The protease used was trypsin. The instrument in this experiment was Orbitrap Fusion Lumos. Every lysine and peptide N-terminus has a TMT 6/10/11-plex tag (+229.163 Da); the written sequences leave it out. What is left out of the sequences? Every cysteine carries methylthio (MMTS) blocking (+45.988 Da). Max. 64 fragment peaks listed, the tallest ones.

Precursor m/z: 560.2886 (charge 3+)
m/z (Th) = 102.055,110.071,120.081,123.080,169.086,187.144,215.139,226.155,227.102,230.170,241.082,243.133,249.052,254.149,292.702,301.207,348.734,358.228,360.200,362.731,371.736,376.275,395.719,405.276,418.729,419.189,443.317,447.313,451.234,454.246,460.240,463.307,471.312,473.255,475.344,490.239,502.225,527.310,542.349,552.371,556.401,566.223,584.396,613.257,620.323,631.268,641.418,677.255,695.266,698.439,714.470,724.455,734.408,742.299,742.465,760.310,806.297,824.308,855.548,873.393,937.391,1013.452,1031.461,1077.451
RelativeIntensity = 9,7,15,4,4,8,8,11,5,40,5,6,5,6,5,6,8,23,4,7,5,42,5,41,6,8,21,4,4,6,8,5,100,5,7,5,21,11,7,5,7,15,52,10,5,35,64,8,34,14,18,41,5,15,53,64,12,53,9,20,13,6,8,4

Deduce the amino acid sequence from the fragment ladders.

Precursor: m/z 560.2886; charge: 3+; neutral mass: 1677.844 Da.

The y ladder begins at 19.018 (water plus a proton) and is read from the C-terminus:
y 419.189: +400.171 = an unresolved gap
y 566.223: +147.034 = M(+15.99)
y 695.266: +129.043 = E
y 824.308: +129.042 = E
y 937.391: +113.083 = L/I
The last y ion falls 741.46 short of MH+, which corresponds to an unresolved gap

b series, reading in from the N-terminus, initial value a proton (1.007):
b1 301.207: +300.200 = A with the terminal +229.16
b2 358.228: +57.021 = G
b3 471.312: +113.084 = L/I
b4 584.396: +113.084 = L/I
b5 641.418: +57.022 = G
b6 742.465: +101.047 = T
b7 855.548: +113.083 = L/I

That gives AGLLGTLEEM[+15.9949]{400.171}; these steps do not settle the rest. L = Leu or Ile.

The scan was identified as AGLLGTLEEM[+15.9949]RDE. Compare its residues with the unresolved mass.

Gap 400.171 -> RDE (400.171)
Its calculated mass is 1677.845 Da, and the precursor gives 1677.844.

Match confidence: almost certain, 99%
Assigned peaks:
- b3, 471.31
- y6-CH4SO, 760.31
- b5, 641.42
- y6, 824.31
- b6, 742.47
- b4, 584.40
- b6-H2O, 724.46
- whole tag, 230.17
- y5-CH4SO, 631.27
- y5, 695.27
- b2, 358.23
- y4-CH4SO, 502.23
- a3, 443.32
- y7-CH4SO, 873.39
- a6, 714.47
- y4, 566.22
- y7, 937.39
- y6-H2O, 806.30
- imm. E, 102.06
- b7, 855.55
- y3, 419.19
- int(TL), 215.14
- y9-CH4SO, 1031.46
- y5-H2O, 677.26
- int(TL-CO), 187.14
- a4, 556.40
- int(LE), 243.13
- b1, 301.21
- y9-H2O, 1077.45